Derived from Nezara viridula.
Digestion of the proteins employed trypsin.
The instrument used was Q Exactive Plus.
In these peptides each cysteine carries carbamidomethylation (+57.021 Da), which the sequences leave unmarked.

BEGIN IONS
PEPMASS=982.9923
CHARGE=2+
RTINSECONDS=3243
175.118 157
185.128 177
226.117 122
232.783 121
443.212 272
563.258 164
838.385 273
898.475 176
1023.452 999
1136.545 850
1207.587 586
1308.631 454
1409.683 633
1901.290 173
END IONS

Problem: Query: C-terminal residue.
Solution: Arginine, i.e. R.

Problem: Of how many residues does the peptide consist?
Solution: Length: 17 residues.

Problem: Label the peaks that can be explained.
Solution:
y1: 175.118
b2: 185.128
b4: 443.212
y4: 563.258
y6: 838.385
y8: 1023.452
y9: 1136.545
y10: 1207.587
y11: 1308.631
y12: 1409.683

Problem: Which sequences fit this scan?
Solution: LAEELTTALNAFQEMQR
ID confidence: 0.99

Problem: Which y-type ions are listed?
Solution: y1, y4, y6, y8, y9, y10, y11 and y12.

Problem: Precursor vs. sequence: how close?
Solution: By calculation the m/z is 982.9909, which means an error of +1.4 ppm.

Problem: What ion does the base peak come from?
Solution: The signal at m/z 1023.452 corresponds to y8, namely the last 8 residues (NAFQEMQR), charge 1+.

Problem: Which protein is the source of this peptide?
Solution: Uncharacterized protein (NEZAVI_LOCUS5408, A0A9P0EDX4), residues 103 to 119.